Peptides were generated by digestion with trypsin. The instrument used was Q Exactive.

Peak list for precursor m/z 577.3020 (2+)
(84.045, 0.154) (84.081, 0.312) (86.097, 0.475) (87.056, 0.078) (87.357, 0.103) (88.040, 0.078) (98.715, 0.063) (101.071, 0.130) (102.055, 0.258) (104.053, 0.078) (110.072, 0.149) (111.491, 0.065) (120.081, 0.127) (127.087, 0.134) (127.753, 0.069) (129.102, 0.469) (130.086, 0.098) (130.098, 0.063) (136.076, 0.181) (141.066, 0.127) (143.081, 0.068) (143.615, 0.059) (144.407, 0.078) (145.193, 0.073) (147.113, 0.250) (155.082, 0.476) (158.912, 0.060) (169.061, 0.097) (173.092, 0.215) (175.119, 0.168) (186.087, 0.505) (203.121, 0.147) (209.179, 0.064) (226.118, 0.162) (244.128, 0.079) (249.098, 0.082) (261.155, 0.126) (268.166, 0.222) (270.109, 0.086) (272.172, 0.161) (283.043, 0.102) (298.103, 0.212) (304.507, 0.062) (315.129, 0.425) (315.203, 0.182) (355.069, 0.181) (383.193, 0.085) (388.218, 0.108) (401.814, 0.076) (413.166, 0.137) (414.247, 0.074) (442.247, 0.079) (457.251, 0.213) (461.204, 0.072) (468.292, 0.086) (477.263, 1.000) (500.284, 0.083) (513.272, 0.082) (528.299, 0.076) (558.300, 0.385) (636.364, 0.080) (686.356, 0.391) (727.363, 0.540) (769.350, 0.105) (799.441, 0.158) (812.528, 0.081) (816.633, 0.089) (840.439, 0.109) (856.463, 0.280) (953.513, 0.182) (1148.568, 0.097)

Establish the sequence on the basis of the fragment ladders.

A precursor at m/z 577.3020 with charge 2+ means a neutral mass of 1152.589 Da.

y ions read from the C-terminal end; the starting point is water plus a proton (19.018):
y1 175.119: +156.101 = R
y2 272.172: +97.053 = P
y4 457.251: +185.079 = a gap consistent with A + N, or G + Q
y5 558.300: +101.049 = T
y6 686.356: +128.056 = Q
y7 799.441: +113.085 = L/I
y8 856.463: +57.022 = G
y9 953.513: +97.050 = P
Step from the last y ion to MH+: 200.08 = a gap consistent with A + E

From these steps alone: [200.08 Da]PGLQT[185.079 Da]PR. Any L could be I.

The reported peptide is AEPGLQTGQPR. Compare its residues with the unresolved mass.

200.08 Da is AE, whose residues add up to 200.080.
185.079 Da is GQ, whose residues add up to 185.080.
The whole peptide comes to 1152.589 Da, against 1152.589 measured.

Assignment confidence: firm, 99%
What each peak is: 175.12 y1; 272.17 y2; 457.25 y4; 558.30 y5; 686.36 y6; 799.44 y7; 856.46 y8; 953.51 y9; 477.26 y9(2+); 173.09 a2; 268.17 int. PGL; 84.05 imm. E-H2O; 86.10 imm. L/I; 101.07 imm. Q; 102.06 imm. E